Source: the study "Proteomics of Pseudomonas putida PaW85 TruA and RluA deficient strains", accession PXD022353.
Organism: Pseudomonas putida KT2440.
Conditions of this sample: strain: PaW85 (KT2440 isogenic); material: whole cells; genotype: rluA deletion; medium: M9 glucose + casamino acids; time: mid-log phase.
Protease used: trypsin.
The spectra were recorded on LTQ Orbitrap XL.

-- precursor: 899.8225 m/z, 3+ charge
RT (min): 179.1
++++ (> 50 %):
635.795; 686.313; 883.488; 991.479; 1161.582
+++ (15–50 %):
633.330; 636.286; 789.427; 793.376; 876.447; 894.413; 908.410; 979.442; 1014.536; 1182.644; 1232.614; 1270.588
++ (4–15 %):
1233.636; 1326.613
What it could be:
1) GLYPPGSTIKPAVAIAGLDSGVVNASSR	probable, 90%
Elemental formula: C119H197N33O38
Calculated monoisotopic mass: 2696.4497 Da
Precursor error: -1.5 ppm
Cleavages seen: 7 of 27
Protein: Peptidoglycan D,D-transpeptidase MrdA (mrdA-II, Q88DL8)
Location: 321-348
Observed mass: 2696.446 Da
Order taken from the database: G1-A12, V13-I15, G17-L18, G21-V22, V23-R28
Fragment ions:
- y6, 633.330
- y8 +GV, 789.427
- y9 +S, 876.447
- y10 +D, 991.479
- y12 +GL, 1161.582
- y13 +A, 1232.614
- b12, 1182.644